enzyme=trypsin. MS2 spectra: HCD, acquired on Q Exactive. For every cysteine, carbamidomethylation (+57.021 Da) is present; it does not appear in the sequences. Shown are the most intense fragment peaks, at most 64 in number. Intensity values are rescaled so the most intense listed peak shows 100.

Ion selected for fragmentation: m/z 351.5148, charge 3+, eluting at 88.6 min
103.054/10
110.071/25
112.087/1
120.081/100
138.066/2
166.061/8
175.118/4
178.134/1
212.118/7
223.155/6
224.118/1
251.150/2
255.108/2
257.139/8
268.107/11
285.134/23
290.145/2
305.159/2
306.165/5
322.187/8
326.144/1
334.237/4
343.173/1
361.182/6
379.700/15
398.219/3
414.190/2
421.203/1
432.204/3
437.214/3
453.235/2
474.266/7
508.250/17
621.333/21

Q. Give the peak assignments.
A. [(110.071, "imm H"), (112.087, "imm R-NH3"), (120.081, "imm F"), (223.155, "internal HI-CO"), (251.150, "internal HI"), (257.139, "internal FH-CO"), (285.134, "internal FH"), (305.159, "y(2)-NH3"), (322.187, "y(2)"), (343.173, "internal ADR"), (379.700, "y(6) 2+"), (398.219, "internal FHI"), (414.190, "b(3)-H2O"), (432.204, "b(3)"), (437.214, "y(3)"), (453.235, "y(7) 2+"), (508.250, "y(4)"), (621.333, "y(5)")]

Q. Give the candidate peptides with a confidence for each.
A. FFHIADRF - 99%

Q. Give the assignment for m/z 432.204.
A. The peak at m/z 432.204 is b(3): the first 3 residues (FFH), charge 1+.